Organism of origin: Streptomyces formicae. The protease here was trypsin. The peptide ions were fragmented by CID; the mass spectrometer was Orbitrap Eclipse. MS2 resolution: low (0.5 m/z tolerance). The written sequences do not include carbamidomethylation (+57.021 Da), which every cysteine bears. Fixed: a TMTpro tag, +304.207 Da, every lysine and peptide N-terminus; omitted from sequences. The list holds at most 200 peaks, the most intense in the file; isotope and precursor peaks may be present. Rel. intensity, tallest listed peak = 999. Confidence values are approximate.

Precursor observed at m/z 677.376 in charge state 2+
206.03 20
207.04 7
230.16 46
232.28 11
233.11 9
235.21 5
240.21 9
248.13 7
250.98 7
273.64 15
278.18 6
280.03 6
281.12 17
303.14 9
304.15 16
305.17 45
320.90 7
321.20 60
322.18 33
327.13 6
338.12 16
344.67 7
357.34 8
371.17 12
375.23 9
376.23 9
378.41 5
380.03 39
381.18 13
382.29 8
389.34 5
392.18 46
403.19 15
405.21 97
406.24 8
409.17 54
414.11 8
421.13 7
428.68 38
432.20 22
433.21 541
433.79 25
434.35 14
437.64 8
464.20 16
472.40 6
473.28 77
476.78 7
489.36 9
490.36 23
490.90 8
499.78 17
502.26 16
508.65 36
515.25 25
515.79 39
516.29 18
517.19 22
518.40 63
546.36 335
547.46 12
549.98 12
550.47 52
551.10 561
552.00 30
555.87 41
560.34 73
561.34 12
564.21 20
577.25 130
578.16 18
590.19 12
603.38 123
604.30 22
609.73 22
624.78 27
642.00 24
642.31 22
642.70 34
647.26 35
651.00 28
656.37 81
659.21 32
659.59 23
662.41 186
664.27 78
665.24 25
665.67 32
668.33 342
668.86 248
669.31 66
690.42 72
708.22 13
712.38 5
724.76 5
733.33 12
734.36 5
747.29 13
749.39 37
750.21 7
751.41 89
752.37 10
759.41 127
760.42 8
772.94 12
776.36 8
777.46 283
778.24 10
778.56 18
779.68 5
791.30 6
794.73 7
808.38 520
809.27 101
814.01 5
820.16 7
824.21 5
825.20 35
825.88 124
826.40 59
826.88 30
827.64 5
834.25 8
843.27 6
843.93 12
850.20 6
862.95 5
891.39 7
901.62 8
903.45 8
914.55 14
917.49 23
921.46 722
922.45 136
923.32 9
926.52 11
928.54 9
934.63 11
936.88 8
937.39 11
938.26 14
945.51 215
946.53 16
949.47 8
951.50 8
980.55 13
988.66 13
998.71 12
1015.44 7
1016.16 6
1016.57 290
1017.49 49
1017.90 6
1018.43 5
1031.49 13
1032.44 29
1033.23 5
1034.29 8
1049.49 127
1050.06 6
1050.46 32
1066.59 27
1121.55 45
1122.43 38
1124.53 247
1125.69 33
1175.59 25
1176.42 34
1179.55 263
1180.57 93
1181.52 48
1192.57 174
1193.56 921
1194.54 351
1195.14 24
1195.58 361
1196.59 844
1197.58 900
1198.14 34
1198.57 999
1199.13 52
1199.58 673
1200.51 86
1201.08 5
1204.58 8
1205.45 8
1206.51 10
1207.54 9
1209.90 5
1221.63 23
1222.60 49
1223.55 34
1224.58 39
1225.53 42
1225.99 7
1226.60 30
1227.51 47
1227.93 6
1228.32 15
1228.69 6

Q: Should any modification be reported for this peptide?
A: No, none to report.

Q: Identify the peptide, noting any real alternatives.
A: QLGSSPAAYR
Estimated probability: 99%

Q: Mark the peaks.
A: 409.17 y3, 577.25 y5, 664.27 y6, 751.41 y7, 808.38 y8, 921.46 y9, 433.21 b1, 546.36 b2, 603.38 b3, 690.42 b4, 777.46 b5, 945.51 b7, 1016.57 b8, 1179.55 b9, 321.20 y2-NH3, 392.18 y3-NH3, 560.34 y5-NH3, 647.26 y6-NH3, 759.41 b5-H2O, 518.40 a2, 662.41 a4, 749.39 a5, 917.49 a7, 668.33 precursor-H2O²⁺, 547.46 b2 13C, 561.34 y5-NH3 13C, 578.16 y5 13C, 604.30 b3 13C, 665.24 y6 13C, 752.37 y7 13C, 809.27 y8 13C, 922.45 y9 13C, 946.53 b7 13C, 1017.49 b8 13C, 1180.57 b9 13C

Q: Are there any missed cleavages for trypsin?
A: No missed sites.

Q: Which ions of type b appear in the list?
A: b1, b2, b3, b4, b5, b7, b8 and b9.

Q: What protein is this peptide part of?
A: Transcriptional regulator, AraC family (KY5_2932, A0A291Q826), residues 322 to 331; it is shared, with other genes numbering 1.